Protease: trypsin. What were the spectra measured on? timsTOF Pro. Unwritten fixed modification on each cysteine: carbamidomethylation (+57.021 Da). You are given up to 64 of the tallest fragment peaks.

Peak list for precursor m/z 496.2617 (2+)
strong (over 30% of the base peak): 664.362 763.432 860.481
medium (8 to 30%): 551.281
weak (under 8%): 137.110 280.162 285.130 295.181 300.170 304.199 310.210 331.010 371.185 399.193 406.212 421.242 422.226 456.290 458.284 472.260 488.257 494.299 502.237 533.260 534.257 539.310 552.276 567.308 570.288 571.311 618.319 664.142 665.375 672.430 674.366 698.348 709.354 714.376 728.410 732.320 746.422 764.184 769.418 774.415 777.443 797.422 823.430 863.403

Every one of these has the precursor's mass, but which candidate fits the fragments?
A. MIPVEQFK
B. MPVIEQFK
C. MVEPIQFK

It is B, MPVIEQFK.

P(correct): 99%
Labelled peaks: 551.28: y4, 664.36: y5, 763.43: y6, 860.48: y7, 570.29: b5, 698.35: b6, 533.26: y4-H2O, 534.26: y4-NH3, 422.23: y7-NH3(2+), 552.28: b5-H2O, 300.17: a3, 310.21: internal PVI, 567.31: internal PVIEQ, 714.38: internal PVIEQF